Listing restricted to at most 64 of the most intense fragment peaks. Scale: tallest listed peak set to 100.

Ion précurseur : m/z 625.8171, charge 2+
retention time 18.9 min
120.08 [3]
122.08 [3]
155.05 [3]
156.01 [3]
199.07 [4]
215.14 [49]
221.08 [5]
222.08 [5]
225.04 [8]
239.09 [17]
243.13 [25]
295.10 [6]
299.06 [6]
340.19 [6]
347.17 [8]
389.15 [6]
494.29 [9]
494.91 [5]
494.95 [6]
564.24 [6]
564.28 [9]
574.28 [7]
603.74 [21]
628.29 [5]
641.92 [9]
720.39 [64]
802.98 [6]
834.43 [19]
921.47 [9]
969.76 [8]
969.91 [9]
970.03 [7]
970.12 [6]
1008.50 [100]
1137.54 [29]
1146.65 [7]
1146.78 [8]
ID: IESSNPELYAK
Match confidence: 99%
Modifications: none | Molecular formula: C55H87N13O20 | Error: +0.5 ppm | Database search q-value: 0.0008 | From protein: FeFe-hydrogenase assembly protein HydE (SS50377_14972, K7RUJ3) | Precursor neutral mass: 1249.620 Da | Residues the ladder does not order: L8-K11
Marked peaks:
120.08 [3] (unknown)
122.08 [3] (unknown)
155.05 [3] (unknown)
156.01 [3] (unknown)
199.07 [4] (unknown)
215.14 [49] (a2)
221.08 [5] (unknown)
222.08 [5] (unknown)
225.04 [8] (unknown)
239.09 [17] (unknown)
243.13 [25] (b2)
295.10 [6] (unknown)
299.06 [6] (unknown)
340.19 [6] (int PEL)
347.17 [8] (unknown)
389.15 [6] (unknown)
494.29 [9] (y4)
494.91 [5] (unknown)
494.95 [6] (unknown)
564.24 [6] (unknown)
564.28 [9] (unknown)
574.28 [7] (int PELYA)
603.74 [21] (unknown)
628.29 [5] (b6)
641.92 [9] (unknown)
720.39 [64] (y6)
802.98 [6] (unknown)
834.43 [19] (y7)
921.47 [9] (y8)
969.76 [8] (unknown)
969.91 [9] (unknown)
970.03 [7] (unknown)
970.12 [6] (unknown)
1008.50 [100] (y9)
1137.54 [29] (y10)
1146.65 [7] (unknown)
1146.78 [8] (unknown)

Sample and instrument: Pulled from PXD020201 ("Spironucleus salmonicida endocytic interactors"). The analysed material came from Spironucleus salmonicida. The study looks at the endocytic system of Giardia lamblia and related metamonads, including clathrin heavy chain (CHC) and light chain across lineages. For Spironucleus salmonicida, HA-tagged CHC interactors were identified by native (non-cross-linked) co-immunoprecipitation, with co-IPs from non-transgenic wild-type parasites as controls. Recorded for this sample: extract: native anti-HA co-immunoprecipitation eluate. Proteins were cut into peptides with trypsin. Instrument = Orbitrap Fusion Lumos.